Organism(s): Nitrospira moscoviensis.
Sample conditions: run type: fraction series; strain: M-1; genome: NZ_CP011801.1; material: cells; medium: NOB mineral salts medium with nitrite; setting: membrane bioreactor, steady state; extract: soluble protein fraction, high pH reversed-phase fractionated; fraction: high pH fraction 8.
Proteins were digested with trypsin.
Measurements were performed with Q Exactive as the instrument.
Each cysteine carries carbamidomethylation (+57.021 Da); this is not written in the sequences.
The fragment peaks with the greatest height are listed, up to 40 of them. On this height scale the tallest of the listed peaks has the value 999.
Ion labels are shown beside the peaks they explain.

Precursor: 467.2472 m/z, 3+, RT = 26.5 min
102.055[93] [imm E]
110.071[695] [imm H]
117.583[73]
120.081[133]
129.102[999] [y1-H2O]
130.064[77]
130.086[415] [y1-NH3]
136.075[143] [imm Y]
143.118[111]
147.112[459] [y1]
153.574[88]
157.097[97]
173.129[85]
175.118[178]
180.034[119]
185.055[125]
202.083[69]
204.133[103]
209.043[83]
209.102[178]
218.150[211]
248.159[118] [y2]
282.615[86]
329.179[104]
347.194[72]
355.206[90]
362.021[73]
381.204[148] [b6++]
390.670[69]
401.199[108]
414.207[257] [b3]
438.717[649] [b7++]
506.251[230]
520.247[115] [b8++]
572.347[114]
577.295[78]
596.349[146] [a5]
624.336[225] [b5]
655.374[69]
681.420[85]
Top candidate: RQEPIHDYLTK 99%
Theoretical neutral mass: 1398.7256 Da
Explained intensity: 61%
Backbone bonds with an ion: 7 of 10
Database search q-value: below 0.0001
Observed mass: 1398.720 Da
Stretches of unproven order: R1-E3, P4-I5